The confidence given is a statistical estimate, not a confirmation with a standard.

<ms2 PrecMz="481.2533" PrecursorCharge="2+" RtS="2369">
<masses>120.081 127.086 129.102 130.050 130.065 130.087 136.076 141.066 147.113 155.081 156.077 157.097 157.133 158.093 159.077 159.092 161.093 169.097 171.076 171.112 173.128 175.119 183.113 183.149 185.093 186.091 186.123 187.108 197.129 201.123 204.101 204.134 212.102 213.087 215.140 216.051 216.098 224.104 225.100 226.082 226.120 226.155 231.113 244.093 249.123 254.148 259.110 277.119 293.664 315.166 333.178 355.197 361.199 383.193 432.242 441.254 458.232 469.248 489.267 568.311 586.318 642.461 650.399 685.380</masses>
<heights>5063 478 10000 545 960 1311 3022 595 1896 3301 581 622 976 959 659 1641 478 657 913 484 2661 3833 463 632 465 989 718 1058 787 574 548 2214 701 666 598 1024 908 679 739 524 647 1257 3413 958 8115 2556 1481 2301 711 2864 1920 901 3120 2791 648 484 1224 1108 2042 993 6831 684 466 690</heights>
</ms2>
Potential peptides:
#1 EFVPGVEGK: 99%
Formula: C44H68N10O14 | Share of listed intensity explained: 54% | Backbone bonds with an ion: 7 of 8 | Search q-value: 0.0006 | Observed mass: 960.492 Da | Termini: one end was not made by the enzyme
Explained peaks: 120.081 is immonium F; 129.102 is y1-H2O; 130.087 is y1-NH3; 147.113 is y1; 186.123 is y2-H2O; 187.108 is y2-NH3; 204.134 is y2; 249.123 is a2; 254.148 is internal-VPG; 259.110 is b2-H2O; 277.119 is b2; 293.664 is y6 2+; 315.166 is y3-H2O; 333.178 is y3; 383.193 is internal-PGVE; 432.242 is y4; 489.267 is y5; 568.311 is y6-H2O; 586.318 is y6; 685.380 is y7

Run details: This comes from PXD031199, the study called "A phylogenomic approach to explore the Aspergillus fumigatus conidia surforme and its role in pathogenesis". Recorded for this sample: material: conidial surface peptides (trypsin shaving); medium: potato dextrose agar. The proteins underwent trypsin digestion. The mass spectrometer used for acquisition was Q Exactive HF.